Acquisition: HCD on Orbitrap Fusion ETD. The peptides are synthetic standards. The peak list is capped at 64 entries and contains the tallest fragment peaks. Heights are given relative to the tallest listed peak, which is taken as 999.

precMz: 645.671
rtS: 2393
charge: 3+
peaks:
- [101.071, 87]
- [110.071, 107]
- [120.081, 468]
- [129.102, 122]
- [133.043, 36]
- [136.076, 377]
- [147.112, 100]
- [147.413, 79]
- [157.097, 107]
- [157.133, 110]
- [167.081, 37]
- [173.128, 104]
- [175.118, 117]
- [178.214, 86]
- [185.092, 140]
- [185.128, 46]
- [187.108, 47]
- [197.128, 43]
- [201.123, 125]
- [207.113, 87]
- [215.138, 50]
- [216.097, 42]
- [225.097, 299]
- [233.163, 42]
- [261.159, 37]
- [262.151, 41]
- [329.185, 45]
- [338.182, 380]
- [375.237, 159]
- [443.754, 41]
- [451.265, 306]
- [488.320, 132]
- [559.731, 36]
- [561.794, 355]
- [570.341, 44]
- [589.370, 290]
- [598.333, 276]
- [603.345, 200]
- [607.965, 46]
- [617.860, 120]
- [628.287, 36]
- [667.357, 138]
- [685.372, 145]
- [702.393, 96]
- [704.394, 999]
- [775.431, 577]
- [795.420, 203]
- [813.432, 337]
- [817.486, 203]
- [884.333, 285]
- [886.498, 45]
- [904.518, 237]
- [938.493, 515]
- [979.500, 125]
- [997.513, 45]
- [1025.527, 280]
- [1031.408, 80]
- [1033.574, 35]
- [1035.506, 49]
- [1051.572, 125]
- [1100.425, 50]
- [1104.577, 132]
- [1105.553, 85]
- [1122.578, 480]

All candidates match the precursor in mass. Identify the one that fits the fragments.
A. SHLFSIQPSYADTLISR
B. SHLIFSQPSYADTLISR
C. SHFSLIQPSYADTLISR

B = SHLIFSQPSYADTLISR.

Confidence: very high, 99%
Matched peaks: y1 (175.118) | y2 (262.151) | y3 (375.237) | y4 (488.320) | y5 (589.370) | y6 (704.394) | y7 (775.431) | y8 (938.493) | y9 (1025.527) | y10 (1122.578) | y10^2+ (561.794) | b2 (225.097) | b3 (338.182) | b4 (451.265) | b5 (598.333) | b6 (685.372) | b7 (813.432) | b9 (997.513) | y10-18 (1104.577) | y10-17 (1105.553) | b6-18 (667.357) | b7-18 (795.420) | b9-18 (979.500) | a5 (570.341) | internal PS-28 (157.097) | internal PS-18 (167.081) | internal IS-28 (173.128) | internal PS (185.092) | internal TL-18 (197.128) | internal IS (201.123) | internal TL (215.138) | internal SQ (216.097) | internal IF-28 (233.163) | internal IF (261.159) | Q immonium (101.071) | H immonium (110.071) | F immonium (120.081) | Y immonium (136.076)